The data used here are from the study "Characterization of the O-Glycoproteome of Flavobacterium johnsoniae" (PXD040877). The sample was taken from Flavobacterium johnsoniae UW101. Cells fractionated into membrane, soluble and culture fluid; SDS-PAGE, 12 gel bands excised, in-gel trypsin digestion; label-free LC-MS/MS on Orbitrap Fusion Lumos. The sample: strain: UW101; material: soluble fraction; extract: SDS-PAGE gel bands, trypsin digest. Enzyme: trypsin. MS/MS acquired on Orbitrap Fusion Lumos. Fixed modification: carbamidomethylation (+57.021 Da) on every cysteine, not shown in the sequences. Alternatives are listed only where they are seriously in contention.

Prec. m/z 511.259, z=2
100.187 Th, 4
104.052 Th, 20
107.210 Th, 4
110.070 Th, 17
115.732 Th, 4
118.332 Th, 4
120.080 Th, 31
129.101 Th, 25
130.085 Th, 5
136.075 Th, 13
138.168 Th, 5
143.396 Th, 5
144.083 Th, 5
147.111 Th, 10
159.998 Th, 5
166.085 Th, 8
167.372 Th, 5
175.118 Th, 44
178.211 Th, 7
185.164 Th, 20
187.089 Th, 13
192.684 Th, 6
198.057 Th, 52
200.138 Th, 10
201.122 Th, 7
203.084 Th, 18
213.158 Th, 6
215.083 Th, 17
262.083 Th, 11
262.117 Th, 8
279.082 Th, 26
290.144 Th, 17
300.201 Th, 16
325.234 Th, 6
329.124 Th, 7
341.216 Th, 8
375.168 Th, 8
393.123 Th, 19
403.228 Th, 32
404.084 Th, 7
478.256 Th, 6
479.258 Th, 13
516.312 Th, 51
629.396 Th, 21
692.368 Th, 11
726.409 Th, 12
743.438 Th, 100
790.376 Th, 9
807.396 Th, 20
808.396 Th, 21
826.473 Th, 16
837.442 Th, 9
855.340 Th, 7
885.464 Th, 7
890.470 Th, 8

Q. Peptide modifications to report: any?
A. Yes, modified as follows: oxidation on M2.

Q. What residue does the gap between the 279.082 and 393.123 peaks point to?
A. A residue mass of 114.043, that of asparagine (N), matches the observed gap of 114.041.

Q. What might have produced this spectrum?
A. MM[+15.9949]NLLIDR (0.85); M[+15.9949]MNLLIDR (0.15)
Localization is not certain.

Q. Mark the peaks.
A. 743.438 -> y6, 516.312 -> y4, 175.118 -> y1, 403.228 -> y3, 279.082 -> b2, 629.396 -> y5, 104.052 -> immonium M, 393.123 -> b3, 290.144 -> y2, 215.083 -> b2-CH4SO, 826.473 -> y7-CH4SO, 479.258 -> parent-CH4SO++, 726.409 -> y6-NH3, 262.083 -> int(M[+15.9949]N), 890.470 -> y7, 341.216 -> int(NLL), 375.168 -> int(M[+15.9949]NL), 329.124 -> b3-CH4SO

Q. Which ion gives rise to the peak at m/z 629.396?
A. The ion observed at m/z 629.396 is y5. It represents the last 5 residues (LLIDR), charge 1+.

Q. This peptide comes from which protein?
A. Glyoxalase (Fjoh_2844, A5FG01), residues 113 to 120.

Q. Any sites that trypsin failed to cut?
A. The peptide contains none.

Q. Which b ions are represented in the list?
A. b2 and b3.